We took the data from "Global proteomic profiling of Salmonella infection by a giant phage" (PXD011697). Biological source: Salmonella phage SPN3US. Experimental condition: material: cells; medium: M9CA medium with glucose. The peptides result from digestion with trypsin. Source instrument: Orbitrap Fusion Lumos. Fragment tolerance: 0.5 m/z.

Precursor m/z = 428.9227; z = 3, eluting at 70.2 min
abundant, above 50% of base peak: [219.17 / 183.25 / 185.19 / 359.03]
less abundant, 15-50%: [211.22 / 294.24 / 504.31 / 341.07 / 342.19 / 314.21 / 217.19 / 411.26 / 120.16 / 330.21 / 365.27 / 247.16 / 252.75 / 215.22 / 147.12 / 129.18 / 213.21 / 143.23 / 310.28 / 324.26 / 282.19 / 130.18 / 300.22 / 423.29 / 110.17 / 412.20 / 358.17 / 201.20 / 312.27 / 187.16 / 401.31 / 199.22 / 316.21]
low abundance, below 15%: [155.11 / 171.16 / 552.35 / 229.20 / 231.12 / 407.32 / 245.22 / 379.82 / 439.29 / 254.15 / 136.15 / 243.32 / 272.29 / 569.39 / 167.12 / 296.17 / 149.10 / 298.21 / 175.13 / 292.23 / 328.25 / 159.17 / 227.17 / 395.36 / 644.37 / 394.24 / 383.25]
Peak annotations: 147.12 is y1, 294.24 is y2, 407.32 is y3, 504.31 is y4, 211.22 is b2, 324.26 is b3, 423.29 is b4, 552.35 is b5, 341.07 is b6(2+), 183.25 is a2, 395.36 is a4, 120.16 is imm F
Peptide: LPIVEQTPLFK, probability 0.99
Precursor mass error: -2.1 ppm; Matched intensity: 25%; Bond coverage: 9 of 10; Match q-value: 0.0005; Residues the ladder does not order: L1-P2